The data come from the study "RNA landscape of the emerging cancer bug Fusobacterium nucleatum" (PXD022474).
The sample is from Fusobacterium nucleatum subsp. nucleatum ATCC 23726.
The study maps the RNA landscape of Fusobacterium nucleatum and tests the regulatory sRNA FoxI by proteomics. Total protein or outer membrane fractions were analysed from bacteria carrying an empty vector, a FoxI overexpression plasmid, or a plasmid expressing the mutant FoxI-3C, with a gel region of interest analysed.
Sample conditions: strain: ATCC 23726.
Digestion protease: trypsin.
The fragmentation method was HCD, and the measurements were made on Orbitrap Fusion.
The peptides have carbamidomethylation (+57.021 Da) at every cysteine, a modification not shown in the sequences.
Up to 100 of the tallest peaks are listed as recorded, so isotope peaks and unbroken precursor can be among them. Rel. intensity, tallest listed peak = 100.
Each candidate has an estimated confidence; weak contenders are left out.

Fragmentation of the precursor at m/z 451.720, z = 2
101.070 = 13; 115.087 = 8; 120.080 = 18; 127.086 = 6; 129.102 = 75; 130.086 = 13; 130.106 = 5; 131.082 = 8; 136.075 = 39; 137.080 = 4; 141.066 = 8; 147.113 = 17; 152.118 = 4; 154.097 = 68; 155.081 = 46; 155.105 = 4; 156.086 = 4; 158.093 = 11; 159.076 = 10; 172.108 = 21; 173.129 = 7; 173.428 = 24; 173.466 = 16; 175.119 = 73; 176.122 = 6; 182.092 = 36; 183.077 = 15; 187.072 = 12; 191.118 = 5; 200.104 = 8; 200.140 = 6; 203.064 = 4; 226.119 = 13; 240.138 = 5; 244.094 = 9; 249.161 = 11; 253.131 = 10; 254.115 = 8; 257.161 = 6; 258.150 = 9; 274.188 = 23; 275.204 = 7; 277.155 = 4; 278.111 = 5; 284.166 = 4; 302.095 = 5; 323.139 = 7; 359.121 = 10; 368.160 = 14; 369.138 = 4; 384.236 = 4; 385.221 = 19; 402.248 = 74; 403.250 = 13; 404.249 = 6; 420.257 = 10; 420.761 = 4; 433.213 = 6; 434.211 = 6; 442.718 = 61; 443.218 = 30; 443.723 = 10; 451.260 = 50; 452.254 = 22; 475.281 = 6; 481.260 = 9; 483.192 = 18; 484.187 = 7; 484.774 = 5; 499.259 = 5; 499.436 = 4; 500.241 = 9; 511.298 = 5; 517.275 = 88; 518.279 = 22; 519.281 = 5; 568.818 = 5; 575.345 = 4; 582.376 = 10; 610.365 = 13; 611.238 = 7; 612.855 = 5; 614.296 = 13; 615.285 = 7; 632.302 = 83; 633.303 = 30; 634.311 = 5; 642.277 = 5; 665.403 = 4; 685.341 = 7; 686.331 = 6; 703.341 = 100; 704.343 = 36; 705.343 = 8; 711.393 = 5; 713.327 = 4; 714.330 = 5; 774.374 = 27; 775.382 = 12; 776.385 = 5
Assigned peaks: 101.070: a1; 158.093: y1-NH3; 159.076: AD-CO internal; 172.108: a2; 175.119: y1; 176.122: y1 13C; 182.092: b2-H2O; 183.077: b2-NH3; 187.072: AD internal; 200.104: b2; 244.094: DQ internal; 253.131: b3-H2O; 254.115: b3-NH3; 257.161: y2-NH3; 274.188: y2; 359.121: DDQ internal; 368.160: b4-H2O; 369.138: b4-NH3; 384.236: y3-H2O; 385.221: y3-NH3; 402.248: y3; 403.250: y3 13C; 442.718: p-H2O²⁺; 443.218: p-H2O²⁺ 13C; 443.723: p-H2O²⁺ 13C2; 499.259: y4-H2O; 517.275: y4; 518.279: y4 13C; 519.281: y4 13C2; 611.238: b6-H2O; 614.296: y5-H2O; 632.302: y5; 633.303: y5 13C; 634.311: y5 13C2; 703.341: y6; 704.343: y6 13C; 705.343: y6 13C2; 774.374: y7; 775.382: y7 13C; 776.385: y7 13C2
Rank 1: QAADDQVR
Confidence: almost certain, 99%
Modified residues: none | Backbone bonds with an ion: 7 of 7 | Source protein: Major outer membrane protein (HMPREF0397_1003, D5RCR8) | Location: 125-132 | Neutral mass: 901.425 Da | Peptide ends: one end was not made by the enzyme